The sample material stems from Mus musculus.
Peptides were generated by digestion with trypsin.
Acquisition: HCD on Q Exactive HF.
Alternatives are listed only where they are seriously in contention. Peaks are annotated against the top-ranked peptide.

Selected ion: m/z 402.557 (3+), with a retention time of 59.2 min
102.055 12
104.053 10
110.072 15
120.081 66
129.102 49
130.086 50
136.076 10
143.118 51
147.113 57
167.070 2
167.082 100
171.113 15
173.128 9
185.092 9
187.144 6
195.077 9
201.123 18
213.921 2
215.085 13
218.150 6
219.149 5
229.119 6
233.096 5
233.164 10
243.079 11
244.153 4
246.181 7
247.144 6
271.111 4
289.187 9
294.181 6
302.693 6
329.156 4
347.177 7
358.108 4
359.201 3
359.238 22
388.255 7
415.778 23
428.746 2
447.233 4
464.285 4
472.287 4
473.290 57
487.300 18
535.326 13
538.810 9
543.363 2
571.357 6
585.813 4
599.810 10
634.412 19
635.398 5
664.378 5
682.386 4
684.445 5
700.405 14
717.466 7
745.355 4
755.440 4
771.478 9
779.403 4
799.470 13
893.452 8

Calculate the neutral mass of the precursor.
Neutral mass: 1204.649 Da; formula: (m/z − 1.00728) × 3.

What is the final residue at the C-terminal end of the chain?
Lysine [K].

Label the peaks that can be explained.
147.11 is y1, 246.18 is y2, 302.69 is y5++, 717.47 is y6, 359.24 is y6++, 415.78 is y7++, 473.29 is y8++, 538.81 is y9++, 129.10 is y1-H2O, 130.09 is y1-NH3, 294.18 is y5-NH3++, 464.29 is y8-H2O++, 243.08 is b2-H2O, 358.11 is b3-H2O, 102.06 is a1, 233.10 is a2, 359.20 is int(RTT), 472.29 is int(LRTT), 104.05 is immonium M

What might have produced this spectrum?
#1 EMDLLRTTVK (firm)

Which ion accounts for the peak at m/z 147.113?
mz=147.113; ion=y1; description=the last residue (K), charge 1+

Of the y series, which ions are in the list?
y1, y2, y5, y6, y7, y8 and y9.

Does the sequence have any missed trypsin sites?
1 altogether: after R6.

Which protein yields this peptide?
Arf-GAP with GTPase, ANK repeat and PH domain-containing protein 2 (Agap2, Q3UHD9), residues 719 to 728.